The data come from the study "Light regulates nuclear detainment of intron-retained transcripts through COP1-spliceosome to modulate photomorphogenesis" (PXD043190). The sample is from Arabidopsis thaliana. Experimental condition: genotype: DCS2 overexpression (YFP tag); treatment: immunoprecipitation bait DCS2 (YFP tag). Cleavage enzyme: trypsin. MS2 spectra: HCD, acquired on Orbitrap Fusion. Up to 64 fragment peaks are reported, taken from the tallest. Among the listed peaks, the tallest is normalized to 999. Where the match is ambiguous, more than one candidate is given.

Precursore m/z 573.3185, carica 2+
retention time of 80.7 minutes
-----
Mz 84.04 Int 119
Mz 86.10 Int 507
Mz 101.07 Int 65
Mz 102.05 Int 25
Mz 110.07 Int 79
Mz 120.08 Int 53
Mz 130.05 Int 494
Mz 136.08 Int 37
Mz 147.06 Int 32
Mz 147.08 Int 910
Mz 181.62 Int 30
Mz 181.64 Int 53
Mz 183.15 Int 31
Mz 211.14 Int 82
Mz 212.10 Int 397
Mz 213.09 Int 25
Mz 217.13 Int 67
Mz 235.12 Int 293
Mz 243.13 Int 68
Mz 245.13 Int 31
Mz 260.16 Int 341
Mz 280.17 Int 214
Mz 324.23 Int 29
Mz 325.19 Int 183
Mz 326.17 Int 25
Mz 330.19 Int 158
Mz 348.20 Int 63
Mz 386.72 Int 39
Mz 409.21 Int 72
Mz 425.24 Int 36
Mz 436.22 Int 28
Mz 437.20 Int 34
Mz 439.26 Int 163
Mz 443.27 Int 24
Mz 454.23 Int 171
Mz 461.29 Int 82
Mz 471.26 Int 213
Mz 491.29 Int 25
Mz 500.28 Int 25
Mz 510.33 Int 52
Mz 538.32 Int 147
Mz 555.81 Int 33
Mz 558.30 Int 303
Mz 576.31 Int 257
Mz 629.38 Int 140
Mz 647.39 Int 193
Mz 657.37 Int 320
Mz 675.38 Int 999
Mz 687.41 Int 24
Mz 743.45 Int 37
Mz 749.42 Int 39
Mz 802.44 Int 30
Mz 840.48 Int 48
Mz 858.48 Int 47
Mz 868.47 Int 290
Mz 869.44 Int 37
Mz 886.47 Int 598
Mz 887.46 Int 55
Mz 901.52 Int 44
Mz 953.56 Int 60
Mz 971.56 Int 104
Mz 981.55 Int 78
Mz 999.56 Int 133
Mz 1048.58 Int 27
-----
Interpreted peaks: 147.08: y(1) +Q, 260.16: y(2) +L, 471.26: y(4) +PN, 235.12: b(2) +HP, 348.20: b(3) +L, 461.29: b(4) +I, 576.31: b(5) +D, 675.38: b(6) +V, 386.72: b(7)^2 +P, 886.47: b(8) +N, 999.56: b(9) +L, 500.28: b(9)^2, 130.05: y(1)-NH3, 243.13: y(2)-NH3, 454.23: y(4)-NH3, 330.19: b(3)-H2O, 443.27: b(4)-H2O, 558.30: b(5)-H2O, 657.37: b(6)-H2O, 868.47: b(8)-H2O, 869.44: b(8)-NH3, 981.55: b(9)-H2O, 647.39: a(6), 858.48: a(8), 971.56: a(9), 183.15: PL-CO internal, 211.14: PL internal, 212.10: PN internal, 324.23: PLI internal, 325.19: PNL internal, 425.24: IDVP internal, 439.26: PLID internal, 538.32: PLIDV internal, 84.04: imm(Q-NH3), 86.10: imm(L/I), 101.07: imm(Q), 110.07: imm(H)
Candidates, best first:
1. HPLIDVPNLQ - 0.99
Calculated monoisotopic mass: 1144.6241 Da; Precursor mass error: -1.4 ppm; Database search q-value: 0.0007; Precursor neutral mass: 1144.622 Da; Peptide ends: one end was not made by the enzyme